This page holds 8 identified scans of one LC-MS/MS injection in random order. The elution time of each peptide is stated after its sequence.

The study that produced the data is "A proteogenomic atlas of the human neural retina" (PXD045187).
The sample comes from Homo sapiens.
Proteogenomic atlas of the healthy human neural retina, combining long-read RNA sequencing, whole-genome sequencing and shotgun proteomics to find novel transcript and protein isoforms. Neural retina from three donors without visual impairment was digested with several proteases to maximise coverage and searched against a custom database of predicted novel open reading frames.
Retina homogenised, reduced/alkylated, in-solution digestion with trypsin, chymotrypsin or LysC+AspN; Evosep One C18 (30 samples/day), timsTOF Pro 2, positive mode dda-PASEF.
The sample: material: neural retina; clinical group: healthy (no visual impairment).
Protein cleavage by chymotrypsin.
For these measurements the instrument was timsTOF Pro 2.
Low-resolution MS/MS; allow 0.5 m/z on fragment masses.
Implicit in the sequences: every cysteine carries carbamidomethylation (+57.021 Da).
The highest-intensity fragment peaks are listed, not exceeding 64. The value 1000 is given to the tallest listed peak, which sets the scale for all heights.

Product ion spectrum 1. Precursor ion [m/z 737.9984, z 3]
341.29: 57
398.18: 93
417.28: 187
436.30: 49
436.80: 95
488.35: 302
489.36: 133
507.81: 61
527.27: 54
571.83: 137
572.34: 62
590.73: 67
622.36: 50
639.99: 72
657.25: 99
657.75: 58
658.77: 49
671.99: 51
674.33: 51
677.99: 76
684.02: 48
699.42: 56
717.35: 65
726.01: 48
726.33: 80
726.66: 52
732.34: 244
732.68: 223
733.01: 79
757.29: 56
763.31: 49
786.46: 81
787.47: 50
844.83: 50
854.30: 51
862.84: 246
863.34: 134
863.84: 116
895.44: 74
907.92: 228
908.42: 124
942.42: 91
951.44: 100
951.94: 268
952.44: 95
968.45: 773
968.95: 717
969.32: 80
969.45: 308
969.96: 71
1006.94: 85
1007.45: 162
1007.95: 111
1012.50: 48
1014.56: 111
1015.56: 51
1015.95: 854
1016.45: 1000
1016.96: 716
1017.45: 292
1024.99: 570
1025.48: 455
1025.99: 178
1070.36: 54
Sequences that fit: {"VKLFPNSLDQTDM(+15.99)HGDSEY": "99%"}
Assignments:
341.29: 57 = b(3)
398.18: 93 = y(3)
417.28: 187 = ?
436.30: 49 = ?
436.80: 95 = ?
488.35: 302 = b(4)
489.36: 133 = b(4) M+1
507.81: 61 = b(9)++
527.27: 54 = ?
571.83: 137 = b(10)++
572.34: 62 = ?
590.73: 67 = ?
622.36: 50 = b(11)++
639.99: 72 = ?
657.25: 99 = y(11)++
657.75: 58 = ?
658.77: 49 = ?
671.99: 51 = ?
674.33: 51 = ?
677.99: 76 = ?
684.02: 48 = ?
699.42: 56 = b(6)
717.35: 65 = ?
726.01: 48 = ?
726.33: 80 = ?
726.66: 52 = ?
732.34: 244 = parent-H2O+++
732.68: 223 = ?
733.01: 79 = ?
757.29: 56 = y(13)++
763.31: 49 = ?
786.46: 81 = b(7)
787.47: 50 = b(7) M+1
844.83: 50 = ?
854.30: 51 = y(7)
862.84: 246 = y(15)++
863.34: 134 = ?
863.84: 116 = ?
895.44: 74 = ?
907.92: 228 = b(16)++
908.42: 124 = ?
942.42: 91 = b(17)-H2O++
951.44: 100 = ?
951.94: 268 = b(17)++
952.44: 95 = ?
968.45: 773 = ?
968.95: 717 = ?
969.32: 80 = ?
969.45: 308 = ?
969.96: 71 = ?
1006.94: 85 = b(18)-H2O++
1007.45: 162 = ?
1007.95: 111 = ?
1012.50: 48 = ?
1014.56: 111 = b(9)
1015.56: 51 = b(9) M+1
1015.95: 854 = ?
1016.45: 1000 = b(18)++
1016.96: 716 = ?
1017.45: 292 = ?
1024.99: 570 = ?
1025.48: 455 = ?
1025.99: 178 = ?
1070.36: 54 = y(9)
tR = 26.2 min

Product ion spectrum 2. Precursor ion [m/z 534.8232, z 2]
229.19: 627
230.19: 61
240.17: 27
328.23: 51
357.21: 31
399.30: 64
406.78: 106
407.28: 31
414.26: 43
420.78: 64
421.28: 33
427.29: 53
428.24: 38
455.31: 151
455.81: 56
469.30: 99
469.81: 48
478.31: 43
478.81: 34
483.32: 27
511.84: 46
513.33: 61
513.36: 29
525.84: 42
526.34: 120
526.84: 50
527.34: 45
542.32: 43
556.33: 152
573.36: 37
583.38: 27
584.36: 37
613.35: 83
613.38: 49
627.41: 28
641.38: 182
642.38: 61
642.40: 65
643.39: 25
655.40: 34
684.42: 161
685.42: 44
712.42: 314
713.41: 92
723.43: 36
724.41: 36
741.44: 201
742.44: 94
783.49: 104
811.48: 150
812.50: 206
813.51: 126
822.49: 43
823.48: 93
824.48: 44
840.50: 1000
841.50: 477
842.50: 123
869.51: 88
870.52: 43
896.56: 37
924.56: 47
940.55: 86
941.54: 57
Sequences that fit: {"KAGAVEKGVPL": "90%"}
Assignments:
229.19: 627 = y(2) or a(3)
230.19: 61 = ?
240.17: 27 = b(3)-NH3
328.23: 51 = ?
357.21: 31 = ?
399.30: 64 = a(5)
406.78: 106 = y(8)++
407.28: 31 = ?
414.26: 43 = ?
420.78: 64 = ?
421.28: 33 = ?
427.29: 53 = b(5)
428.24: 38 = ?
455.31: 151 = ?
455.81: 56 = ?
469.30: 99 = b(10)++
469.81: 48 = ?
478.31: 43 = ?
478.81: 34 = ?
483.32: 27 = ?
511.84: 46 = ?
513.33: 61 = y(5)
513.36: 29 = ?
525.84: 42 = parent-H2O++
526.34: 120 = ?
526.84: 50 = ?
527.34: 45 = ?
542.32: 43 = ?
556.33: 152 = b(6)
573.36: 37 = ?
583.38: 27 = ?
584.36: 37 = ?
613.35: 83 = ?
613.38: 49 = ?
627.41: 28 = ?
641.38: 182 = ?
642.38: 61 = ?
642.40: 65 = ?
643.39: 25 = ?
655.40: 34 = ?
684.42: 161 = b(7)
685.42: 44 = b(7) M+1
712.42: 314 = ?
713.41: 92 = ?
723.43: 36 = ?
724.41: 36 = ?
741.44: 201 = y(7) or b(8)
742.44: 94 = ?
783.49: 104 = ?
811.48: 150 = ?
812.50: 206 = y(8)
813.51: 126 = y(8) M+1
822.49: 43 = b(9)-H2O
823.48: 93 = b(9)-NH3
824.48: 44 = b(9)-NH3 M+1
840.50: 1000 = b(9)
841.50: 477 = b(9) M+1
842.50: 123 = ?
869.51: 88 = y(9)
870.52: 43 = y(9) M+1
896.56: 37 = ?
924.56: 47 = ?
940.55: 86 = y(10)
941.54: 57 = y(10) M+1
tR = 14.9 min

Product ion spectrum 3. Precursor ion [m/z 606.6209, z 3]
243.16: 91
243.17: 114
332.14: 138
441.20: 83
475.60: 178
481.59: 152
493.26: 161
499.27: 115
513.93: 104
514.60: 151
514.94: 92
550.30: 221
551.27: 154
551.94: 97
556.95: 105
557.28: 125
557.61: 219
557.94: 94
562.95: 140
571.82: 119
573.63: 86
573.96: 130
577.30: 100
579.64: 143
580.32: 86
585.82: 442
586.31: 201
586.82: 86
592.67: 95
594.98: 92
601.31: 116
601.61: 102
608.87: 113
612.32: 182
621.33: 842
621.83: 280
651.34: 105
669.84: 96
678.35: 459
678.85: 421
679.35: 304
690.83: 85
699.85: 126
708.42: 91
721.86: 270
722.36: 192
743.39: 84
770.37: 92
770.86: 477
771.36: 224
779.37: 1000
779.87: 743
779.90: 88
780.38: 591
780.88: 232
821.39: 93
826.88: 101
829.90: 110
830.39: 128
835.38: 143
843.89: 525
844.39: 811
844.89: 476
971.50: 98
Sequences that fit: {"KVETLHDFEAANSDEL": "99%"}
Assignments:
243.16: 91 = ?
243.17: 114 = y(2)-H2O
332.14: 138 = ?
441.20: 83 = b(4)-NH3
475.60: 178 = ?
481.59: 152 = ?
493.26: 161 = ?
499.27: 115 = ?
513.93: 104 = ?
514.60: 151 = ?
514.94: 92 = ?
550.30: 221 = b(9)++
551.27: 154 = ?
551.94: 97 = ?
556.95: 105 = ?
557.28: 125 = ?
557.61: 219 = ?
557.94: 94 = ?
562.95: 140 = ?
571.82: 119 = ?
573.63: 86 = ?
573.96: 130 = ?
577.30: 100 = y(5)
579.64: 143 = ?
580.32: 86 = ?
585.82: 442 = b(10)++
586.31: 201 = ?
586.82: 86 = ?
592.67: 95 = ?
594.98: 92 = ?
601.31: 116 = ?
601.61: 102 = ?
608.87: 113 = ?
612.32: 182 = ?
621.33: 842 = b(11)++
621.83: 280 = ?
651.34: 105 = ?
669.84: 96 = ?
678.35: 459 = b(12)++
678.85: 421 = ?
679.35: 304 = ?
690.83: 85 = ?
699.85: 126 = ?
708.42: 91 = b(6)
721.86: 270 = b(13)++
722.36: 192 = ?
743.39: 84 = ?
770.37: 92 = ?
770.86: 477 = ?
771.36: 224 = ?
779.37: 1000 = b(14)++
779.87: 743 = ?
779.90: 88 = ?
780.38: 591 = ?
780.88: 232 = ?
821.39: 93 = ?
826.88: 101 = ?
829.90: 110 = ?
830.39: 128 = ?
835.38: 143 = ?
843.89: 525 = b(15)++
844.39: 811 = ?
844.89: 476 = ?
971.50: 98 = ?
tR = 24.9 min

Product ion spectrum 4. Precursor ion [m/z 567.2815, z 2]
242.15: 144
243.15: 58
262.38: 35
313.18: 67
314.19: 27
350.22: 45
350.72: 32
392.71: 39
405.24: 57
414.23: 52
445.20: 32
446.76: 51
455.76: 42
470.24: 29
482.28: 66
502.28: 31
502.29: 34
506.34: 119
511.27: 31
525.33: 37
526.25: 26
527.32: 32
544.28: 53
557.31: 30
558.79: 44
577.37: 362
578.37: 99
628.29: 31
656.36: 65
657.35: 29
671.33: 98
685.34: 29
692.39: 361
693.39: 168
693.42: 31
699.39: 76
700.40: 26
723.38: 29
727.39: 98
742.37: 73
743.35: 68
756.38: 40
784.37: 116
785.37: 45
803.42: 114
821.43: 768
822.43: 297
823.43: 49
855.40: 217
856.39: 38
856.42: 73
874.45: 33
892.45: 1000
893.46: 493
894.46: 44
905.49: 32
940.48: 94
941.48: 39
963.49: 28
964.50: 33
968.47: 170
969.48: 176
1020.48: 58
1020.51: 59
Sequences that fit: {"(+42.01)-AGAAEDARALF": "99%"}
Assignments:
242.15: 144 = b(3)
243.15: 58 = ?
262.38: 35 = ?
313.18: 67 = b(4)
314.19: 27 = ?
350.22: 45 = y(3)
350.72: 32 = ?
392.71: 39 = ?
405.24: 57 = ?
414.23: 52 = a(5)
445.20: 32 = ?
446.76: 51 = y(8)++
455.76: 42 = ?
470.24: 29 = ?
482.28: 66 = y(9)++
502.28: 31 = ?
502.29: 34 = ?
506.34: 119 = y(4)
511.27: 31 = ?
525.33: 37 = ?
526.25: 26 = ?
527.32: 32 = ?
544.28: 53 = ?
557.31: 30 = b(6)
558.79: 44 = ?
577.37: 362 = y(5)
578.37: 99 = y(5) M+1
628.29: 31 = b(7)
656.36: 65 = ?
657.35: 29 = ?
671.33: 98 = ?
685.34: 29 = ?
692.39: 361 = y(6)
693.39: 168 = y(6) M+1
693.42: 31 = ?
699.39: 76 = ?
700.40: 26 = ?
723.38: 29 = ?
727.39: 98 = ?
742.37: 73 = ?
743.35: 68 = ?
756.38: 40 = a(8)
784.37: 116 = b(8)
785.37: 45 = b(8) M+1
803.42: 114 = y(7)-H2O
821.43: 768 = y(7)
822.43: 297 = y(7) M+1
823.43: 49 = ?
855.40: 217 = b(9)
856.39: 38 = b(9) M+1
856.42: 73 = ?
874.45: 33 = y(8)-H2O
892.45: 1000 = y(8)
893.46: 493 = y(8) M+1
894.46: 44 = ?
905.49: 32 = ?
940.48: 94 = a(10)
941.48: 39 = ?
963.49: 28 = y(9)
964.50: 33 = ?
968.47: 170 = b(10)
969.48: 176 = ?
1020.48: 58 = ?
1020.51: 59 = y(10)
tR = 35.1 min

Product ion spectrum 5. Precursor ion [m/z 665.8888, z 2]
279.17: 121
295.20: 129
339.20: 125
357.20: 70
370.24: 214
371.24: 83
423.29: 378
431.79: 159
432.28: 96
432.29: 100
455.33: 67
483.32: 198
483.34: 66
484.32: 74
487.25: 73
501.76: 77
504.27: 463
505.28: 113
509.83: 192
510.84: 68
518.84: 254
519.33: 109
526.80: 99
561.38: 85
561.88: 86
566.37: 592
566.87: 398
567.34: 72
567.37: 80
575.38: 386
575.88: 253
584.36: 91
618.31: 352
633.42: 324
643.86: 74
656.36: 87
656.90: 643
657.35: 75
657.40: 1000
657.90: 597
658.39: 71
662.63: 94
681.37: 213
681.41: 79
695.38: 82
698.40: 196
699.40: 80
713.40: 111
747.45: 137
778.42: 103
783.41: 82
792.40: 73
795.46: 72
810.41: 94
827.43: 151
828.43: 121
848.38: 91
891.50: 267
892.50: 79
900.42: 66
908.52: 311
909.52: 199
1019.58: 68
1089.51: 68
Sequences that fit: {"QVEKVNPIKLY": "99%"}
Assignments:
279.17: 121 = ?
295.20: 129 = y(2)
339.20: 125 = b(3)-H2O
357.20: 70 = b(3)
370.24: 214 = ?
371.24: 83 = ?
423.29: 378 = y(3)
431.79: 159 = ?
432.28: 96 = ?
432.29: 100 = ?
455.33: 67 = ?
483.32: 198 = ?
483.34: 66 = ?
484.32: 74 = ?
487.25: 73 = ?
501.76: 77 = ?
504.27: 463 = ?
505.28: 113 = ?
509.83: 192 = ?
510.84: 68 = ?
518.84: 254 = b(9)++
519.33: 109 = y(4)-NH3
526.80: 99 = ?
561.38: 85 = ?
561.88: 86 = ?
566.37: 592 = b(5)-H2O
566.87: 398 = ?
567.34: 72 = ?
567.37: 80 = ?
575.38: 386 = b(10)++
575.88: 253 = ?
584.36: 91 = b(5)
618.31: 352 = ?
633.42: 324 = y(5)
643.86: 74 = ?
656.36: 87 = ?
656.90: 643 = parent-H2O++
657.35: 75 = ?
657.40: 1000 = ?
657.90: 597 = ?
658.39: 71 = ?
662.63: 94 = ?
681.37: 213 = b(6)-NH3
681.41: 79 = ?
695.38: 82 = ?
698.40: 196 = b(6)
699.40: 80 = b(6) M+1
713.40: 111 = ?
747.45: 137 = y(6)
778.42: 103 = b(7)-NH3
783.41: 82 = ?
792.40: 73 = ?
795.46: 72 = b(7)
810.41: 94 = ?
827.43: 151 = ?
828.43: 121 = ?
848.38: 91 = ?
891.50: 267 = b(8)-NH3
892.50: 79 = b(8)-NH3 M+1
900.42: 66 = ?
908.52: 311 = b(8)
909.52: 199 = b(8) M+1
1019.58: 68 = b(9)-NH3
1089.51: 68 = ?
tR = 22.6 min

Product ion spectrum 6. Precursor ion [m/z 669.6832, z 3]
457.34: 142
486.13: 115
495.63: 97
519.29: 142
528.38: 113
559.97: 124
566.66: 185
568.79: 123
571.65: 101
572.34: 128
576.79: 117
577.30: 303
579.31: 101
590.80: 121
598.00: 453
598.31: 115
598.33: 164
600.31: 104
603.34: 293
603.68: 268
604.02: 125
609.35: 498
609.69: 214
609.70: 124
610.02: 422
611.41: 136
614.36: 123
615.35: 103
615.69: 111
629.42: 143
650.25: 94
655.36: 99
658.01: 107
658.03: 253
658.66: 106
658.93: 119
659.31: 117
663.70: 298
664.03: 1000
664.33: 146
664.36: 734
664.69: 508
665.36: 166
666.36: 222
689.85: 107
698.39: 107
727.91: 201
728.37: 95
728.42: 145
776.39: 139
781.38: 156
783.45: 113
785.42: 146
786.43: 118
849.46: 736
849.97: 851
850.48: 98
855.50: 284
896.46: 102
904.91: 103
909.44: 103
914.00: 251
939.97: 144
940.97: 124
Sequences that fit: {"KSKLATPEDKQDIDKQY": "99%"}
Assignments:
457.34: 142 = b(4)
486.13: 115 = ?
495.63: 97 = ?
519.29: 142 = y(8)++
528.38: 113 = b(5)
559.97: 124 = ?
566.66: 185 = ?
568.79: 123 = ?
571.65: 101 = ?
572.34: 128 = ?
576.79: 117 = y(9)++
577.30: 303 = ?
579.31: 101 = ?
590.80: 121 = ?
598.00: 453 = y(15)+++
598.31: 115 = ?
598.33: 164 = ?
600.31: 104 = ?
603.34: 293 = ?
603.68: 268 = ?
604.02: 125 = ?
609.35: 498 = b(16)+++
609.69: 214 = ?
609.70: 124 = ?
610.02: 422 = ?
611.41: 136 = ?
614.36: 123 = ?
615.35: 103 = ?
615.69: 111 = ?
629.42: 143 = b(6)
650.25: 94 = ?
655.36: 99 = ?
658.01: 107 = ?
658.03: 253 = ?
658.66: 106 = ?
658.93: 119 = ?
659.31: 117 = ?
663.70: 298 = ?
664.03: 1000 = parent-H2O+++
664.33: 146 = ?
664.36: 734 = ?
664.69: 508 = ?
665.36: 166 = ?
666.36: 222 = y(5)
689.85: 107 = y(11)++
698.39: 107 = ?
727.91: 201 = b(13)++
728.37: 95 = ?
728.42: 145 = ?
776.39: 139 = ?
781.38: 156 = y(6)
783.45: 113 = ?
785.42: 146 = b(14)++
786.43: 118 = ?
849.46: 736 = b(15)++
849.97: 851 = ?
850.48: 98 = ?
855.50: 284 = b(8)
896.46: 102 = y(15)++
904.91: 103 = ?
909.44: 103 = y(7)
914.00: 251 = ?
939.97: 144 = y(16)++
940.97: 124 = ?
tR = 11.3 min

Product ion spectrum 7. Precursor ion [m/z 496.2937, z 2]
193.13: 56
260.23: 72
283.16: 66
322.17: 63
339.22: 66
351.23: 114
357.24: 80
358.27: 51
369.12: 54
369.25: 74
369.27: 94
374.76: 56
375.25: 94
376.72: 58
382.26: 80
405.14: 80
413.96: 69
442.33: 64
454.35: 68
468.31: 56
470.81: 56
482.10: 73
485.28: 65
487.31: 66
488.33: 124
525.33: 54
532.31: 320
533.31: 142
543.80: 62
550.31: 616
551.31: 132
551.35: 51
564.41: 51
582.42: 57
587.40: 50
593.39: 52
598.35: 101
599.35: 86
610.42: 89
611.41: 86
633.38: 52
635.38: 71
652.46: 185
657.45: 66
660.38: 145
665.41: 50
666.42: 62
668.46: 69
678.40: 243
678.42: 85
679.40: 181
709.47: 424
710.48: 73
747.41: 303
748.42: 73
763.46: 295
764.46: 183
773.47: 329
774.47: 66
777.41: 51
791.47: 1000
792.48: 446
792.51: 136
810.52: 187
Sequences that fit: {"SLLKPLGTY": "99%"}
Assignments:
193.13: 56 = ?
260.23: 72 = ?
283.16: 66 = y(2)
322.17: 63 = y(3)-H2O
339.22: 66 = ?
351.23: 114 = ?
357.24: 80 = ?
358.27: 51 = ?
369.12: 54 = ?
369.25: 74 = ?
369.27: 94 = ?
374.76: 56 = ?
375.25: 94 = ?
376.72: 58 = ?
382.26: 80 = ?
405.14: 80 = ?
413.96: 69 = ?
442.33: 64 = b(4)
454.35: 68 = ?
468.31: 56 = ?
470.81: 56 = ?
482.10: 73 = ?
485.28: 65 = ?
487.31: 66 = ?
488.33: 124 = ?
525.33: 54 = ?
532.31: 320 = ?
533.31: 142 = ?
543.80: 62 = ?
550.31: 616 = y(5)
551.31: 132 = y(5) M+1
551.35: 51 = ?
564.41: 51 = ?
582.42: 57 = ?
587.40: 50 = ?
593.39: 52 = ?
598.35: 101 = ?
599.35: 86 = ?
610.42: 89 = ?
611.41: 86 = ?
633.38: 52 = ?
635.38: 71 = b(6)-NH3
652.46: 185 = b(6)
657.45: 66 = ?
660.38: 145 = y(6)-H2O
665.41: 50 = ?
666.42: 62 = ?
668.46: 69 = ?
678.40: 243 = y(6)
678.42: 85 = ?
679.40: 181 = ?
709.47: 424 = b(7)
710.48: 73 = b(7) M+1
747.41: 303 = ?
748.42: 73 = ?
763.46: 295 = ?
764.46: 183 = ?
773.47: 329 = ?
774.47: 66 = ?
777.41: 51 = ?
791.47: 1000 = y(7)
792.48: 446 = y(7) M+1
792.51: 136 = ?
810.52: 187 = b(8)
tR = 28.1 min

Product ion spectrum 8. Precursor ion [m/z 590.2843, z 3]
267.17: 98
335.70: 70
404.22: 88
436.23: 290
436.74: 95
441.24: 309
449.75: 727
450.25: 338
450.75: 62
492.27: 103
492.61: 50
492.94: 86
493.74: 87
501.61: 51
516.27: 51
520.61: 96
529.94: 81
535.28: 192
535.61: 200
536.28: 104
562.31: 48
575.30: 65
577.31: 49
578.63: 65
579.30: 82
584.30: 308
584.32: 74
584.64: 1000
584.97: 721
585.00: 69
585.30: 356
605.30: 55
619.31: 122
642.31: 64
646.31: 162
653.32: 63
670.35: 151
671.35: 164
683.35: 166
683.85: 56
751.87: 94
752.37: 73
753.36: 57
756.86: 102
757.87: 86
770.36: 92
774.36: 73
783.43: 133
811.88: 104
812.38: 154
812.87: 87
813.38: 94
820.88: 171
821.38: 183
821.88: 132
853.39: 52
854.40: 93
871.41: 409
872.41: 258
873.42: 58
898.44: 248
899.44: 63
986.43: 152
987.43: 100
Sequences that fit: {"KQFEHLDPQNQHTF": "99%"}
Assignments:
267.17: 98 = y(2)
335.70: 70 = b(5)++
404.22: 88 = y(3) or b(3)
436.23: 290 = y(7)++
436.74: 95 = ?
441.24: 309 = ?
449.75: 727 = b(7)++
450.25: 338 = ?
450.75: 62 = ?
492.27: 103 = ?
492.61: 50 = ?
492.94: 86 = ?
493.74: 87 = y(8)++
501.61: 51 = ?
516.27: 51 = b(4)-NH3
520.61: 96 = ?
529.94: 81 = ?
535.28: 192 = ?
535.61: 200 = ?
536.28: 104 = ?
562.31: 48 = b(9)++
575.30: 65 = ?
577.31: 49 = ?
578.63: 65 = ?
579.30: 82 = ?
584.30: 308 = ?
584.32: 74 = ?
584.64: 1000 = parent-H2O+++
584.97: 721 = ?
585.00: 69 = ?
585.30: 356 = ?
605.30: 55 = ?
619.31: 122 = ?
642.31: 64 = a(5)
646.31: 162 = y(5)
653.32: 63 = b(5)-NH3
670.35: 151 = b(5)
671.35: 164 = ?
683.35: 166 = y(11)++ or b(11)++
683.85: 56 = ?
751.87: 94 = b(12)++
752.37: 73 = ?
753.36: 57 = ?
756.86: 102 = y(12)++
757.87: 86 = ?
770.36: 92 = ?
774.36: 73 = y(6)
783.43: 133 = b(6)
811.88: 104 = y(13)-H2O++
812.38: 154 = ?
812.87: 87 = ?
813.38: 94 = ?
820.88: 171 = y(13)++
821.38: 183 = ?
821.88: 132 = ?
853.39: 52 = y(7)-H2O
854.40: 93 = y(7)-NH3
871.41: 409 = y(7)
872.41: 258 = y(7) M+1
873.42: 58 = ?
898.44: 248 = b(7)
899.44: 63 = b(7) M+1
986.43: 152 = y(8)
987.43: 100 = y(8) M+1
tR = 16.3 min